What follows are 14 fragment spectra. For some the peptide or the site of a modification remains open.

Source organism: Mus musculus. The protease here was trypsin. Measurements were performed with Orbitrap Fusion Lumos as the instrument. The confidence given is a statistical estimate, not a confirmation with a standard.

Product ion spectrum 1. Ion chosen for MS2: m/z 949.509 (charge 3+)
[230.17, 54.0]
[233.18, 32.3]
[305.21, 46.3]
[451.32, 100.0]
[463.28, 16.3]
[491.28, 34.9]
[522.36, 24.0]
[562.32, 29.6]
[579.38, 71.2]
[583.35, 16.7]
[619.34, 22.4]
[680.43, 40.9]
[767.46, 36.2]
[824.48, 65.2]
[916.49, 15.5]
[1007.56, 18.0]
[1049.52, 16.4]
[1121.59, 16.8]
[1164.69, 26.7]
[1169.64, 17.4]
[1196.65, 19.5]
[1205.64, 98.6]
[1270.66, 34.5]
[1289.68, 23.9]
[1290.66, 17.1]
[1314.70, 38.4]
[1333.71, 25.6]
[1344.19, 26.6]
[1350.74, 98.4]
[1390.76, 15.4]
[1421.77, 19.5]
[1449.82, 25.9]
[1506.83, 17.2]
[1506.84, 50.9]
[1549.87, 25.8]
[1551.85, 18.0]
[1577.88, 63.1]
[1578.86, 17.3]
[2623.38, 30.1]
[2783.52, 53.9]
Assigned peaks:
451.32 → y1
522.36 → y2
579.38 → y3
680.43 → y4
767.46 → y5
824.48 → y6
491.28 → b2
562.32 → b3
619.34 → b4
1164.69 → b6
1350.74 → b8
1449.82 → b9
1506.84 → b10
1577.88 → b11
1205.64 → y10-CH4SO
1333.71 → y12-CH4SO
463.28 → a2
305.21 → whole tag
Putative IDs: {"[TMTpro]-GEAGP[Oxidation]K[TMTpro]GEVGAP[Oxidation]GM[Oxidation]QGSTGAK[TMTpro]": "75%", "something unlisted": "25%"}

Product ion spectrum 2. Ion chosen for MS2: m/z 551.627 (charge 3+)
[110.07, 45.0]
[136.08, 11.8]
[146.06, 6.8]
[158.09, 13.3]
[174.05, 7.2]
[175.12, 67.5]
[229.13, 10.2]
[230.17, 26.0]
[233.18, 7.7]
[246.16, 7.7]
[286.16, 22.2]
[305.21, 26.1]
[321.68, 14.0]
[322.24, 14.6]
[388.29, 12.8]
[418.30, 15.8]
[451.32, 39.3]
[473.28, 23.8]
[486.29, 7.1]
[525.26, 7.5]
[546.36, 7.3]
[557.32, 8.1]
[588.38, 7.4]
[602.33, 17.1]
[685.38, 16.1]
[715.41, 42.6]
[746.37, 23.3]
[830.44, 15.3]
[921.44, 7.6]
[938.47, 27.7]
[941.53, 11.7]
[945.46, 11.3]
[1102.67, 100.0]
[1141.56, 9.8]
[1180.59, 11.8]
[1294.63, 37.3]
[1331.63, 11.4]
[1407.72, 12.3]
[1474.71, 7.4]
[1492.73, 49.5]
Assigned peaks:
175.12 → y1
246.16 → y2
473.28 → y4
602.33 → y5
715.41 → y6
830.44 → y7
945.46 → y8
938.47 → b5
1180.59 → b7
1294.63 → b8
1407.72 → b9
158.09 → y1-NH3
229.13 → y2-NH3
1141.56 → y10-NH3
921.44 → b5-NH3
305.21 → whole tag
Putative IDs: {"[TMTpro]-W[Trp->Kynurenin]GRDDIENIAR": "90%"}

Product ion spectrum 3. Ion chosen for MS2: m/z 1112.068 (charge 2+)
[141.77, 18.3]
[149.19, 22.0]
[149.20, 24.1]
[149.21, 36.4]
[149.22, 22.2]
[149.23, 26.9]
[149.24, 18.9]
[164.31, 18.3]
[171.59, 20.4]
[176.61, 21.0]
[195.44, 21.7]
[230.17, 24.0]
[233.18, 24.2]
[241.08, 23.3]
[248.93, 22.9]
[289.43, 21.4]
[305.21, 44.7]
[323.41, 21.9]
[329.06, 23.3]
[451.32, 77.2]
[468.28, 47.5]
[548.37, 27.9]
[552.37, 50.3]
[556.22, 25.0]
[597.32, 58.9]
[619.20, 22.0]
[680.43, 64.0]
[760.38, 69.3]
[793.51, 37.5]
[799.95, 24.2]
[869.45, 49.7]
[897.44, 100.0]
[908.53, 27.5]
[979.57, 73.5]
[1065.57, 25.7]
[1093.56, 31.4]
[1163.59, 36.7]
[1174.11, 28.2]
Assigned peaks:
451.32 → y1
552.37 → y2
680.43 → y3
793.51 → y4
908.53 → y5
979.57 → y6
468.28 → b1
597.32 → b2
760.38 → b3
897.44 → b4
1093.56 → b6
869.45 → a4
1065.57 → a6
305.21 → whole tag
Putative IDs: {"[+304.2071]-YEYHPVC[+45.9877]ADLQTK[+304.2071] at M+2": "90%"}

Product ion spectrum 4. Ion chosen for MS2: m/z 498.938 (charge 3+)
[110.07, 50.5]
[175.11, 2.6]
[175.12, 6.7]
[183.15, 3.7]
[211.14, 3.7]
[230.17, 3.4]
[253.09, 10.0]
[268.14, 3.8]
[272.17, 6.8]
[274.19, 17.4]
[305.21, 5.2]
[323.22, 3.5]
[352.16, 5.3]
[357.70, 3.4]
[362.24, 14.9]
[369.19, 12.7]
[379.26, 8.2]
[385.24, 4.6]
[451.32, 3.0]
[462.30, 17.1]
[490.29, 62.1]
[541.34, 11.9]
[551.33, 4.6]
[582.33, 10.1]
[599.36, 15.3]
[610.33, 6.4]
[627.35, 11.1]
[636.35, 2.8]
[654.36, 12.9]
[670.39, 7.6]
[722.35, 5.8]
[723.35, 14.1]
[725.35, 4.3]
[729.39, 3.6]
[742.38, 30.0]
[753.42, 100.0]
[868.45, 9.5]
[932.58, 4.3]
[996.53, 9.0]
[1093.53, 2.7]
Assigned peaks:
175.11 → y2
385.24 → y4
541.34 → y5
753.42 → y7
868.45 → y8
362.24 → b1
490.29 → b2
627.35 → b3
742.38 → b4
610.33 → b3-NH3
725.35 → b4-NH3
1093.53 → b7-NH3
462.30 → a2
599.36 → a3
183.15 → internal-PI-CO
211.14 → internal-PI
253.09 → internal-HD
369.19 → internal-PDR
636.35 → internal-PDRPIG
110.07 → H immonium
305.21 → whole tag
Putative IDs: {"[TMTpro]-GQHDPDRPIGV": "99%"}

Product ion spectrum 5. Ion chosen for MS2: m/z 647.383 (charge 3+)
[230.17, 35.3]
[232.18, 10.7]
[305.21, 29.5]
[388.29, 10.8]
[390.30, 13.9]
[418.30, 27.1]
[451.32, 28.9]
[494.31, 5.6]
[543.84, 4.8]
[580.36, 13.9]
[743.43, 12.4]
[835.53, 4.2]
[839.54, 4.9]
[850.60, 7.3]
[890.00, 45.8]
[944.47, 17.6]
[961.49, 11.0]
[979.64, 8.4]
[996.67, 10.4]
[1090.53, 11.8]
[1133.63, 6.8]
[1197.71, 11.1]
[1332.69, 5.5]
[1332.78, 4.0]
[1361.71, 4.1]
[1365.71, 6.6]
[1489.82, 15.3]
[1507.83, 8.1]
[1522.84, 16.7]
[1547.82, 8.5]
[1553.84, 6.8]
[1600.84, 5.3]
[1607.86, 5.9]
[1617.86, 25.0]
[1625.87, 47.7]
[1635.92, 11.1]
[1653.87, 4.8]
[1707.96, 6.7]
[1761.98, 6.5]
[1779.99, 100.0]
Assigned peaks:
451.32 → y1
580.36 → y2
743.43 → y3
961.49 → y4
1090.53 → y5
1522.84 → y6
418.30 → b1
850.60 → b2
979.64 → b3
1197.71 → b4
1489.82 → b6
944.47 → y4-NH3
390.30 → a1
305.21 → whole tag
Putative IDs: {"[TMTpro]-IK[TMTpro]EW[Dioxidation]YEK[TMTpro]": "90%"}

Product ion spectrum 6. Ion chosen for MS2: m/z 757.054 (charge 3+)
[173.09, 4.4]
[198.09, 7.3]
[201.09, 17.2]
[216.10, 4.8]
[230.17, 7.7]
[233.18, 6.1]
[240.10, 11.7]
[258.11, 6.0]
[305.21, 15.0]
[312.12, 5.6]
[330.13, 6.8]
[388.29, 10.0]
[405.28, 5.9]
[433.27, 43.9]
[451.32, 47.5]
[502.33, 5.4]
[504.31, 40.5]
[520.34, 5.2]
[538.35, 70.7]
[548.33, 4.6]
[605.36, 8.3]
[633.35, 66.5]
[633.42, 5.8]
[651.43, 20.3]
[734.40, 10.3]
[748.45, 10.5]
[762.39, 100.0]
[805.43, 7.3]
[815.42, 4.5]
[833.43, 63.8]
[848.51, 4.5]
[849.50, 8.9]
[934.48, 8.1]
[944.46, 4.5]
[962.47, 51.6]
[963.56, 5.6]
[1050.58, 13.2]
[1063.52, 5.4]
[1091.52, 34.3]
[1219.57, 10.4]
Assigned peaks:
451.32 → y1
538.35 → y2
651.43 → y3
748.45 → y4
849.50 → y5
1050.58 → y7
433.27 → b1
504.31 → b2
633.35 → b3
762.39 → b4
833.43 → b5
962.47 → b6
1091.52 → b7
1219.57 → b8
520.34 → y2-H2O
633.42 → y3-H2O
815.42 → b5-H2O
944.46 → b6-H2O
405.28 → a1
605.36 → a3
734.40 → a4
805.43 → a5
934.48 → a6
1063.52 → a7
173.09 → internal-AE-CO
198.09 → internal-QS-H2O
201.09 → internal-AE
216.10 → internal-QS
240.10 → internal-EQ-H2O
258.11 → internal-EQ
312.12 → internal-AEE-H2O
330.13 → internal-AEE
305.21 → whole tag
Putative IDs: {"[TMTpro]-QAEEAEEQSNTN[Ammonia-loss]LSK[TMTpro]": "60%", "[TMTpro]-QAEEAEEQSN[Ammonia-loss]TNLSK[TMTpro]": "15%", "something unlisted": "25%"}
Same sequence; the site is what is uncertain.

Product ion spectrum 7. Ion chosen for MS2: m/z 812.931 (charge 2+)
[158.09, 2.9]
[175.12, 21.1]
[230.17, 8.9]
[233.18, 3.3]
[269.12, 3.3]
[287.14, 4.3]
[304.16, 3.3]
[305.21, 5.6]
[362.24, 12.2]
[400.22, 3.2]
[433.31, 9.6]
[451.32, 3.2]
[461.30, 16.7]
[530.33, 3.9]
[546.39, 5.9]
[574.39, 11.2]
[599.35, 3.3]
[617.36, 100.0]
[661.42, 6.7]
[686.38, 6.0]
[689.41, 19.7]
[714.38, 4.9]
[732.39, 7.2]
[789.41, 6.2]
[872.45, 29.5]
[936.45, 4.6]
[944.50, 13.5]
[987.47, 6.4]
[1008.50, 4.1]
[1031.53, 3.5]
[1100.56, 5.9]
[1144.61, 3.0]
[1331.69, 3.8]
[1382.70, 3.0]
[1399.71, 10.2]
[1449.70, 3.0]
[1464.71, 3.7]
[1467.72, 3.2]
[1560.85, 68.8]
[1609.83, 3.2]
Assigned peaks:
175.12 → y1
304.16 → y2
530.33 → y4
617.36 → y5
732.39 → y6
789.41 → y7
936.45 → y8
362.24 → b1
461.30 → b2
574.39 → b3
689.41 → b4
1008.50 → b7
158.09 → y1-NH3
287.14 → y2-NH3
400.22 → y3-NH3
599.35 → y5-H2O
714.38 → y6-H2O
872.45 → y8-CH4SO
987.47 → y9-CH4SO
1100.56 → y10-CH4SO
944.50 → b7-CH4SO
1031.53 → b8-CH4SO
1144.61 → b9-CH4SO
433.31 → a2
546.39 → a3
661.42 → a4
305.21 → whole tag
Putative IDs: {"[TMTpro]-GVIDM[Oxidation]GN[Deamidated]SLIER": "99%"}

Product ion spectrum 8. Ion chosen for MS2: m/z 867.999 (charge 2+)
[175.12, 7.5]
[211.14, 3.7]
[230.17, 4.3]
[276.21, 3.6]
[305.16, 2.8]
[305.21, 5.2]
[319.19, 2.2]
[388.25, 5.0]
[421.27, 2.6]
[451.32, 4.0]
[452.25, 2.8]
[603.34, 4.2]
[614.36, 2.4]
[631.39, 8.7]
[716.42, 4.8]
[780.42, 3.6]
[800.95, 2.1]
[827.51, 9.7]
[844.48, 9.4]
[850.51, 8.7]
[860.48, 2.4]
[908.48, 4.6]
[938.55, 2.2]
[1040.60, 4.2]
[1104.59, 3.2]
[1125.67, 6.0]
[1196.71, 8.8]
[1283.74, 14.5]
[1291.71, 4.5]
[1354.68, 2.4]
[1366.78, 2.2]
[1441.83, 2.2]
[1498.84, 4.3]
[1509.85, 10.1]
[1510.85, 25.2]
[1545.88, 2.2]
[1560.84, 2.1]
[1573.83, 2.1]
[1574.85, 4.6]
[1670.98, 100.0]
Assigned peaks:
175.12 → y1
631.39 → y5
827.51 → y7
1125.67 → y10
1196.71 → y11
1283.74 → y12
452.25 → b1
780.42 → b5
908.48 → b6
1104.59 → b8
305.16 → y2-NH3
614.36 → y5-NH3
938.55 → y8-NH3
603.34 → b4-CH4SO
716.42 → b5-CH4SO
844.48 → b6-CH4SO
1040.60 → b8-CH4SO
305.21 → whole tag
Putative IDs: {"[TMTpro]-M[Oxidation]SAGLQPVPIVFR": "99%"}

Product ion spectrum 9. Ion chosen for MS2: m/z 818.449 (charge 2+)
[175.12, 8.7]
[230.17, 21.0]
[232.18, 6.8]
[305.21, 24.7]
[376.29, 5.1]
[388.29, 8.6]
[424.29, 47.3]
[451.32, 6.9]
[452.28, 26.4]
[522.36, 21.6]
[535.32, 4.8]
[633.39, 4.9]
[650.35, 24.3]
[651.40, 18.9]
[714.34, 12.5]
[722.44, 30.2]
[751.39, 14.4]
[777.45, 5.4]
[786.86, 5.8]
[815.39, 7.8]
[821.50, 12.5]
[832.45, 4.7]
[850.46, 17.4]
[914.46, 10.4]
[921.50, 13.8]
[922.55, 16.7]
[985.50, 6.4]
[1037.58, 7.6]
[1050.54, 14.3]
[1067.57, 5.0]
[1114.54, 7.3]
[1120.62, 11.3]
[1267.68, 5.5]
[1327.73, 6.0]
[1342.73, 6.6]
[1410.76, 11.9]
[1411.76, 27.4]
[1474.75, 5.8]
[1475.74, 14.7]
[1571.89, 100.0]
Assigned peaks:
522.36 → y2
651.40 → y3
722.44 → y4
821.50 → y5
922.55 → y6
1037.58 → y7
452.28 → b1
714.34 → b3
815.39 → b4
914.46 → b5
985.50 → b6
1114.54 → b7
633.39 → y3-H2O
1120.62 → y8-CH4SO
535.32 → b2-CH4SO
650.35 → b3-CH4SO
751.39 → b4-CH4SO
850.46 → b5-CH4SO
921.50 → b6-CH4SO
1050.54 → b7-CH4SO
424.29 → a1
305.21 → whole tag
Putative IDs: {"[TMTpro]-FM[Oxidation]DTVAEK[TMTpro]A": "99%"}

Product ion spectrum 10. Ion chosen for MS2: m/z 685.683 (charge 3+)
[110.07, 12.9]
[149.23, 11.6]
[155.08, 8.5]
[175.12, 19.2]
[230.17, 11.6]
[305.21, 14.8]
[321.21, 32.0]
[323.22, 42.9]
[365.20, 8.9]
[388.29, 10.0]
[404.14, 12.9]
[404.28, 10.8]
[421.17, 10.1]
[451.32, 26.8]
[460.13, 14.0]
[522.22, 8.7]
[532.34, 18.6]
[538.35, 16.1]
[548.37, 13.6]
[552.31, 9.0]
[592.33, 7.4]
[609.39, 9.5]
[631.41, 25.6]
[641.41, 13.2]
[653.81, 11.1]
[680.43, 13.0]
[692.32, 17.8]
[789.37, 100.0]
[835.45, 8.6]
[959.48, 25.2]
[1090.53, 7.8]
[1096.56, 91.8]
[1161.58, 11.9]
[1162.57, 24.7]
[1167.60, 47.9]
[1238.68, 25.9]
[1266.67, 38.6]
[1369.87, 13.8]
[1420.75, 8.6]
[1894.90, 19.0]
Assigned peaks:
175.12 → y1
421.17 → y3
522.22 → y4
692.32 → y6
789.37 → y7
959.48 → y9
1096.56 → b6
1167.60 → b7
1266.67 → b8
1420.75 → b10
404.14 → y3-NH3
1238.68 → a8
155.08 → internal-PG
305.21 → whole tag
Putative IDs: {"[+304.2071]-RVYEEDAVPGLTPC[+45.9877]R": "90%"}

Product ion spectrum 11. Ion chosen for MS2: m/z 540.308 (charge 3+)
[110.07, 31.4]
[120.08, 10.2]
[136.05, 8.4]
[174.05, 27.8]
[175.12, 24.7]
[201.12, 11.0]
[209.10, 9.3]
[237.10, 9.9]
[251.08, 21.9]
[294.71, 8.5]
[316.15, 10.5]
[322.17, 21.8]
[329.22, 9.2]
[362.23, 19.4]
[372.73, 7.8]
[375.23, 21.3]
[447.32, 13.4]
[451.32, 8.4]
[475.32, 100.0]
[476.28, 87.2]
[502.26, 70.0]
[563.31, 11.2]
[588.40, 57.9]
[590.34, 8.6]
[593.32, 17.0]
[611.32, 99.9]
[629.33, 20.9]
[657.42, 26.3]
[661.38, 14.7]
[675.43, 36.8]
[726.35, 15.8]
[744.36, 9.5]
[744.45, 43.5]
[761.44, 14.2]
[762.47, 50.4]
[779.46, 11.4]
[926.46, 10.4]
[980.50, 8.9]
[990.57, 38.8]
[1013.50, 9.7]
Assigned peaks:
175.12 → y1
375.23 → y3
476.28 → y4
629.33 → y5
744.36 → y6
362.23 → b1
475.32 → b2
588.40 → b3
675.43 → b4
762.47 → b5
990.57 → b7
611.32 → y5-H2O
726.35 → y6-H2O
926.46 → y8-H2O
1013.50 → y9-H2O
657.42 → b4-H2O
744.45 → b5-H2O
563.31 → b8-H2O²⁺
447.32 → a2
201.12 → internal-LS
316.15 → internal-SLD
110.07 → H immonium
Putative IDs: {"[TMTpro]-GLLSSLDH[Oxidation]TSIR": "90%"}

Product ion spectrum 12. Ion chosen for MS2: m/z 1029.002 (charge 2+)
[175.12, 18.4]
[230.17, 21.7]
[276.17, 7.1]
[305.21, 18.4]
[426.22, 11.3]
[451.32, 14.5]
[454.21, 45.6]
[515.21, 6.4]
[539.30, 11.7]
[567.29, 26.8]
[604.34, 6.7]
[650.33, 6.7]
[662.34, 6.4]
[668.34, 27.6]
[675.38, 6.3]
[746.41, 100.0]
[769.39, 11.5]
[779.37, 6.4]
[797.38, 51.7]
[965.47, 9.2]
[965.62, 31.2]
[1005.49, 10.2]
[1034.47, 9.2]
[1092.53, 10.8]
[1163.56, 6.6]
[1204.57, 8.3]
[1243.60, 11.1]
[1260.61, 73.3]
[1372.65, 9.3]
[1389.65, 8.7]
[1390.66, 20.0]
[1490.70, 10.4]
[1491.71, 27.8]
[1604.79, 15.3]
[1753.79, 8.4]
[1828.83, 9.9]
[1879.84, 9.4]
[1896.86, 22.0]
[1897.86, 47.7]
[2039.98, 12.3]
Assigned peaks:
175.12 → y1
276.17 → y2
604.34 → y5
675.38 → y6
746.41 → y7
1005.49 → y10
1092.53 → y11
1163.56 → y12
1260.61 → y13
1389.65 → y14
1490.70 → y15
454.21 → b1
567.29 → b2
668.34 → b3
797.38 → b4
965.47 → b6
650.33 → b3-H2O
779.37 → b4-H2O
426.22 → a1
539.30 → a2
769.39 → a4
515.21 → internal-PASGSD
305.21 → whole tag
Putative IDs: {"[+304.2071]-C[+45.9877]LTEPASGSDAASIQTR": "90%"}

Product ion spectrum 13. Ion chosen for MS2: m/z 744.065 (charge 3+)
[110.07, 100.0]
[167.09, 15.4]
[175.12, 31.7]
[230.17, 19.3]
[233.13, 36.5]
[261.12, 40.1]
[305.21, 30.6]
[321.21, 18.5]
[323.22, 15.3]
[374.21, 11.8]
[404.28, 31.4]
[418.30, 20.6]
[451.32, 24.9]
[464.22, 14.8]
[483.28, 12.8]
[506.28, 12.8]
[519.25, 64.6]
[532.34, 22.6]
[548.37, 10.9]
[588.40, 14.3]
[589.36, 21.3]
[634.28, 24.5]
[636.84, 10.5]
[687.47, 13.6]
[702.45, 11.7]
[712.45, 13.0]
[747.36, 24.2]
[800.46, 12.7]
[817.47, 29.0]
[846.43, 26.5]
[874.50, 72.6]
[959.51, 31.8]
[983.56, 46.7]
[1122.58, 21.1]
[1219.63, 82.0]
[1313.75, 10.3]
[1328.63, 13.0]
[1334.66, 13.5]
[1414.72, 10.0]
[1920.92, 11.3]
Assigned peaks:
175.12 → y1
519.25 → y4
634.28 → y5
747.36 → y6
846.43 → y7
959.51 → y8
1122.58 → y9
1219.63 → y10
404.28 → b1
532.34 → b2
589.36 → b3
702.45 → b4
817.47 → b5
874.50 → b6
506.28 → b7²⁺
800.46 → b5-NH3
233.13 → internal-PY-CO
261.12 → internal-PY
374.21 → internal-PYI
110.07 → H immonium
305.21 → whole tag
Putative IDs: {"[TMTpro]-VQGIDGHPYIVLN[Deamidated]NTER": "98%"}

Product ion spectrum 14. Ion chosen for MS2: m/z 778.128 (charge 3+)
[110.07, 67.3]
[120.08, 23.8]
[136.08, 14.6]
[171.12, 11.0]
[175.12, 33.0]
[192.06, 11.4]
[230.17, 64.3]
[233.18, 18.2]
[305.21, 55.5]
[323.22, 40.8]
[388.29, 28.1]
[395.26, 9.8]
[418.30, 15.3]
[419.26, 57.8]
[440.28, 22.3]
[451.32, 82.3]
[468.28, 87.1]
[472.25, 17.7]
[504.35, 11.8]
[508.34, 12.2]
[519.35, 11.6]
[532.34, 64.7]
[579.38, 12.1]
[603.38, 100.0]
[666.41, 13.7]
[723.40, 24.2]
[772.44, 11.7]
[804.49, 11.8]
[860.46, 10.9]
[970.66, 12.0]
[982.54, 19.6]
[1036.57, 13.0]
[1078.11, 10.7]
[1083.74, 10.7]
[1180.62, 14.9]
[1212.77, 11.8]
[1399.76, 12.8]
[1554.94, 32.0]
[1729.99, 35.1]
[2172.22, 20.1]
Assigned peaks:
451.32 → y1
970.66 → y3
1083.74 → y4
1212.77 → y5
1729.99 → y9
419.26 → b1
532.34 → b2
603.38 → b3
504.35 → a2
305.21 → whole tag
Putative IDs: {"[TMTpro]-NLAPTW[Trp->Kynurenin]EELSK[TMTpro]K[TMTpro]": "85%", "something unlisted": "15%"}